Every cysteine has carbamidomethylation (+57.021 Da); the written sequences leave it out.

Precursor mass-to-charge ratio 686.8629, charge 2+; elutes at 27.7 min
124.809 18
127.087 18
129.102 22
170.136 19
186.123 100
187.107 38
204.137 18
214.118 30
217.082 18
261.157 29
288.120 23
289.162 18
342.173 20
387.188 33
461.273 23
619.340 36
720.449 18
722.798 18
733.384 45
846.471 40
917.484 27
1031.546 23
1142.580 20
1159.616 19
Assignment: NVQNALNSASLGGK [confident]
Modifications: none; Molecular formula: C56H97N19O21; Explained intensity: 69%; Cleavages seen: 8 of 13; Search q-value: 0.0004; Protein: glucan endo-1,3-beta-D-glucosidase (OLEA9_A035282, A0A8S0Q9V1); Precursor neutral mass: 1371.711 Da; Order not shown by the fragments: N1-V2, N4-A5, S8-A9, S10-L11, G13-K14
Peaks accounted for:
- 129.102: y1-18
- 186.123: a2
- 187.107: y2-17
- 204.137: y2
- 214.118: b2
- 261.157: y3
- 342.173: b3
- 461.273: y5
- 619.340: y7
- 733.384: y8
- 846.471: y9
- 1031.546: y11
- 1142.580: y12-17
- 1159.616: y12

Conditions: Species of origin: Olea europaea subsp. europaea. Sample details: strain: cultivar Galega vulgar, embryogenic line; material: conditioned culture medium (secretome). The protease here was trypsin. The mass spectrometer used for acquisition was Orbitrap Exploris 240.